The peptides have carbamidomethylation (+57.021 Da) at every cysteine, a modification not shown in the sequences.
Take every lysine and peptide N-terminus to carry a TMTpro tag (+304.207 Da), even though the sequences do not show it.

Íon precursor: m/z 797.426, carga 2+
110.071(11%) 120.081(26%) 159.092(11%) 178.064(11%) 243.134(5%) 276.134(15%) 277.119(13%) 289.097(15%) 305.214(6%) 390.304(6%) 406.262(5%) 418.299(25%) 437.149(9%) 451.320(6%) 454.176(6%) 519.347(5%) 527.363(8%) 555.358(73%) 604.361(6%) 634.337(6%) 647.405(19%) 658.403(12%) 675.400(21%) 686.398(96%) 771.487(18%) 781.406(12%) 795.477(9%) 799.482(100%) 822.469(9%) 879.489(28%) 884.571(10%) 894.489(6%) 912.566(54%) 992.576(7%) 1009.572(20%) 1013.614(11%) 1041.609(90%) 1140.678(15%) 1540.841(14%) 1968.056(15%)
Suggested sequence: LHMLLEVCQF
Posterior probability: 0.99
PTMs: only the fixed ones; Calculated monoisotopic mass: 1592.8379 Da; Intensity explained: 75%; Bond coverage: 7 of 9; Precursor neutral mass: 1592.837 Da; Specificity: one end was not made by the enzyme; Order not shown by the fragments: C8-F10
Assigned peaks:
454.18: y3
418.30: b1
555.36: b2
686.40: b3
799.48: b4
912.57: b5
1041.61: b6
1140.68: b7
276.13: y2-18
277.12: y2-17
437.15: y3-17
390.30: a1
527.36: a2
658.40: a3
771.49: a4
884.57: a5
1013.61: a6
243.13: int. LE
289.10: int. CQ
110.07: imm. H
120.08: imm. F
305.21: whole tag

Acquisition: The sample was prepared from Rattus norvegicus. The digesting enzyme was trypsin. Recorded on Q Exactive HF.